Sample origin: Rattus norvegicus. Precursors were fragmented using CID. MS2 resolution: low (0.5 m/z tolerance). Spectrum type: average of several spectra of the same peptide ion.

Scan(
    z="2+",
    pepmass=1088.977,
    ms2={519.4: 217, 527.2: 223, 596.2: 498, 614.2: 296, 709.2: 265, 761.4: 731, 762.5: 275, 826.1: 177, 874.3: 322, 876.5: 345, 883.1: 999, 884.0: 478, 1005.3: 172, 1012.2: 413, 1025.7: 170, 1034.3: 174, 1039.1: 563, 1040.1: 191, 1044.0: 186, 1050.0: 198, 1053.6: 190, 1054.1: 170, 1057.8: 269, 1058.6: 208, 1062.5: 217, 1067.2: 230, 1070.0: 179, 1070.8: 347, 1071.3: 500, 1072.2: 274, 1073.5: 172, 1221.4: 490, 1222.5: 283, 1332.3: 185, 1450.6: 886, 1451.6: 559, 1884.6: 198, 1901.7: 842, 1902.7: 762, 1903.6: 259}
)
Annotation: y4 = 519.4 | y6 = 761.4 | y7 = 876.5 | y10 = 1221.4 | y12 = 1450.6 | y14²⁺ = 826.1 | y15²⁺ = 883.1 | b5 = 527.2 | b6 = 614.2 | b10 = 1071.3 | b17 = 1901.7 | b6-H2O = 596.2 | b7-H2O = 709.2 | b17-NH3 = 1884.6 | y8 or y17²⁺ = 1005.3 | y6 13C = 762.5 | b10 13C = 1072.2 | y10 13C = 1222.5 | y12 13C = 1451.6 | b17 13C = 1902.7
Sequence: Q(pyro)GEDNSITQDTEDLEKDTR
Confidence: 99%
Modified residues: cyclisation to pyroglutamate on Q1 | Molecular formula: C86H137N25O41 | Calculated mass: 2175.9404 Da | Share of listed intensity explained: 64% | Backbone bonds with an ion: 10 of 18 | Order not fixed by the main ion series: Q1-D4, T8-Q9, T11-E12, L14-E15, K16-D17, T18-R19